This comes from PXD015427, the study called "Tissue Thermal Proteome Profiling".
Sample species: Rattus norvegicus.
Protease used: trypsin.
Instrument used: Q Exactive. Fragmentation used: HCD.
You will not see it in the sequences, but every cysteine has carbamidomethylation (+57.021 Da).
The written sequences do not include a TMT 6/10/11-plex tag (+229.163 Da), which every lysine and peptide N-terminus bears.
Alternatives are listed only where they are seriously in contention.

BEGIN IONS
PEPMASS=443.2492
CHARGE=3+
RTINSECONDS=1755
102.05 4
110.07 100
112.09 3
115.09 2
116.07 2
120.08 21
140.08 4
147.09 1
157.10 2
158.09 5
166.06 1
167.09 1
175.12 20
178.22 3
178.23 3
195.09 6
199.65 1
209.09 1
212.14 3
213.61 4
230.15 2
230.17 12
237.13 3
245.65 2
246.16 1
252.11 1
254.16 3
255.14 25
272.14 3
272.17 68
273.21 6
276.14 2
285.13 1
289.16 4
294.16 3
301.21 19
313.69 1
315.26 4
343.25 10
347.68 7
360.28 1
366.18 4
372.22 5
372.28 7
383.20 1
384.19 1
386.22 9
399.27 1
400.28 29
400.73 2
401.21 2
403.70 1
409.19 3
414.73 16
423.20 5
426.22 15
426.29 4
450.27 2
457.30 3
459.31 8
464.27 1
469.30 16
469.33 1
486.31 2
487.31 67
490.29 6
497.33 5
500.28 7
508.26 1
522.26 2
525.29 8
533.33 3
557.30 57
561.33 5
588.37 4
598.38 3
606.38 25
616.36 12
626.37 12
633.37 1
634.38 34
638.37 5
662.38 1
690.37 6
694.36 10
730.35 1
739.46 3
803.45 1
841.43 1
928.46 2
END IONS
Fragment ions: 110.07 (Imm-H), 272.17 (y2), 487.31 (b3), 557.30 (y5), 634.38 (b4), 400.28 (b2), 606.38 (a4), 255.14 (y2-NH3), 120.08 (Imm-F), 175.12 (y1), 301.21 (b1), 469.30 (b3-H2O), 414.73 (b6²⁺), 616.36 (b4-H2O), 230.17 (whole tag), 694.36 (y6), 386.22 (b5²⁺), 459.31 (a3), 347.68 (y6²⁺), 500.28 (y4), 372.28 (a2), 195.09 (internal-HG), 273.21 (a1), 423.20 (internal-HGVE), 158.09 (y1-NH3), 102.05 (Imm-E), 294.16 (internal-HGV), 254.16 (y2-H2O), 112.09 (Imm-R-NH3), 928.46 (y8), 401.21 (y3), 157.10 (internal-GV), 383.20 (y3-H2O), 167.09 (internal-HG-CO), 841.43 (y7), 464.27 (b7²⁺), 384.19 (y3-NH3), 285.13 (internal-FH)
Best match: AVSFHGVEPR
Probability correct: 99%
Modifications: only the fixed ones
Elemental formula: C57[13C]4H95N16[15N]O16
Calculated monoisotopic mass: 1326.7247 Da
Error: +0.8 ppm
Cleavages seen: 9 of 9
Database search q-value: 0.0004
Source protein: Testis-specific serine kinase substrate (Tsks, P60531)
Location: 52-61
Taxon: Rattus norvegicus
Precursor neutral mass: 1326.726 Da
Residues whose order the peaks leave open: none